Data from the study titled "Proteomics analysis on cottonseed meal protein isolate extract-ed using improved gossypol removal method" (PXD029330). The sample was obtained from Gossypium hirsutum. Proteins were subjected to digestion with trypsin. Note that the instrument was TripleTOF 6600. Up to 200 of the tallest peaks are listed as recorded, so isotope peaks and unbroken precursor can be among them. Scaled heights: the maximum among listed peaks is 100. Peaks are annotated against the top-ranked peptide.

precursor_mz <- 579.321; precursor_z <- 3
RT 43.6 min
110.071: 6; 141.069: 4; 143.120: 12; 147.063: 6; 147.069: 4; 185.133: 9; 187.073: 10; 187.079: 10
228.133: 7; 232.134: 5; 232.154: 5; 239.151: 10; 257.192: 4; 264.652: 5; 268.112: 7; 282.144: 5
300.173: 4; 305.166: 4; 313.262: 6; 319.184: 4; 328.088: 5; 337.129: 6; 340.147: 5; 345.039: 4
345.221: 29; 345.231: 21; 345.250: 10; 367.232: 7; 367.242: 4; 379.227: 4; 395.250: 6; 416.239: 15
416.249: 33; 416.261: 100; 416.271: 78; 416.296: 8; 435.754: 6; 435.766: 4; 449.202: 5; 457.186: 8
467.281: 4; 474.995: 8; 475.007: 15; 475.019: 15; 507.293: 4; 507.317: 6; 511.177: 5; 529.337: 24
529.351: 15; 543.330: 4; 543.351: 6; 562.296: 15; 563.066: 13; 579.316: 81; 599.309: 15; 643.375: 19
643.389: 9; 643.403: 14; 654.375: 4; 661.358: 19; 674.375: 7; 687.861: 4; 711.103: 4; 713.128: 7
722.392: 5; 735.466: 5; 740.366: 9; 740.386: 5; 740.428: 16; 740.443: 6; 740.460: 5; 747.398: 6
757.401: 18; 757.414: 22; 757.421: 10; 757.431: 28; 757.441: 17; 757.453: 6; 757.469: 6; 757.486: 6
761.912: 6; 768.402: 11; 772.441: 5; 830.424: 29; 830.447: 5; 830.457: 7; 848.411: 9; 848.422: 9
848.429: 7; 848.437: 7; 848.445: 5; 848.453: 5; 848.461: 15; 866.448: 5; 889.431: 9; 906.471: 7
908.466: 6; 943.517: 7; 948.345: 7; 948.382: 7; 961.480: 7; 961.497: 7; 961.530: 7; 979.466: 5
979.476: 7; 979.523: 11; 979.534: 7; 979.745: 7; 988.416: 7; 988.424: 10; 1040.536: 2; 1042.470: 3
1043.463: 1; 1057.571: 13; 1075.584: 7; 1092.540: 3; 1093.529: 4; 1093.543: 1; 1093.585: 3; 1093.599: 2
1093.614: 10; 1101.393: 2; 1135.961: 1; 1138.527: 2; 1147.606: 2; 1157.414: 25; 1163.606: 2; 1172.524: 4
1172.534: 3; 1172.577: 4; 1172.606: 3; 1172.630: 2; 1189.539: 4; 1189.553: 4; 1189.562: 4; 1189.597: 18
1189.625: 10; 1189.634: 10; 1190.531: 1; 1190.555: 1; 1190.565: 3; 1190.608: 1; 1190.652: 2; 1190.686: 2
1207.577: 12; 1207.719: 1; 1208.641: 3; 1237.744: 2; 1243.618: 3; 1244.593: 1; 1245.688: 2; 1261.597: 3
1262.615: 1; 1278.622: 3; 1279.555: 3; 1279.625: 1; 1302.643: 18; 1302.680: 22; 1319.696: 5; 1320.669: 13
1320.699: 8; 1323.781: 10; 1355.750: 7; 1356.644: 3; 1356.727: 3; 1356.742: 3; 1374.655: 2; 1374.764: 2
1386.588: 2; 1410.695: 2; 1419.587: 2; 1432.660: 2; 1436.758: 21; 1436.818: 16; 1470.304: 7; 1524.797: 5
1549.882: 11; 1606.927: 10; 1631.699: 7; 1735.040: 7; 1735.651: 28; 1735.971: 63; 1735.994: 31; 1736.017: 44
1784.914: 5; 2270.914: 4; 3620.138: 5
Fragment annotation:
y(3) +IGR: 345.22
y(4) +A: 416.26
y(5) +L: 529.35
y(6) +N: 643.39
y(7) +N: 757.43
y(7)²⁺: 379.23
y(8)²⁺ +I: 435.75
y(13): 1436.82
y(14) +I: 1549.88
y(15) +G: 1606.93
b(2) +EG: 187.07
b(8): 866.45
b(9) +I: 979.52
b(10) +N: 1093.59
b(12) +NL: 1320.70
b(3)-H2O: 282.14
b(8)-H2O: 848.43
b(9)-H2O: 961.50
b(11)-H2O: 1189.60
b(12)-H2O: 1302.68
b(13)-NH3²⁺: 687.86
immonium H: 110.07
Assignment: EGIIQHSTINNLAIGR, near certain, 99%
Calculated monoisotopic mass: 1734.9377 Da; Share of listed intensity explained: 19%; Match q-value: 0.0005; Observed mass: 1734.941 Da; Residues whose order the peaks leave open: I4-T8, I14-R16